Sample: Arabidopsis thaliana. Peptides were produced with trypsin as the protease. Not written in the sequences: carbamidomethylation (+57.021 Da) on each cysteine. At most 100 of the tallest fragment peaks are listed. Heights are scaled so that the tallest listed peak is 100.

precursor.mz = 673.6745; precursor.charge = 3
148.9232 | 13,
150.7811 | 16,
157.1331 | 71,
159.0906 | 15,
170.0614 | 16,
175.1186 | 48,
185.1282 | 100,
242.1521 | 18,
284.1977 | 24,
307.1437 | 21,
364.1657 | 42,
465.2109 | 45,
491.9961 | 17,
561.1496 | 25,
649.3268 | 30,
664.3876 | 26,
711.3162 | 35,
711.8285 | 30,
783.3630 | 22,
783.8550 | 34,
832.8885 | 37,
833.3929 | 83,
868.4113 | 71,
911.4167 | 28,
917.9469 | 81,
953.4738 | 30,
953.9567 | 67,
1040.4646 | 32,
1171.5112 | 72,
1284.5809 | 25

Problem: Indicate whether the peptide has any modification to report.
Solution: Modifications to report: none.

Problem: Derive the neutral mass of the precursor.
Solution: 2018.002 Da, i.e. (m/z − 1.00728) × 3.

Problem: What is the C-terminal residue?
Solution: It is lysine (K).

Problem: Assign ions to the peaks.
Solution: y2 307.1437; y3 364.1657; y4 465.2109; y6 649.3268; y8 911.4167; y9 1040.4646; y10 1171.5112; y11 1284.5809; y14++ 783.3630; y15++ 832.8885; y16++ 868.4113; y17++ 917.9469; y18++ 953.4738; b2 185.1282; b3 284.1977; a2 157.1331; AVA internal 242.1521

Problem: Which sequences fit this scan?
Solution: IAVAVGSHIMEFDALTGCK
ID confidence: very strong
Runners-up: nothing close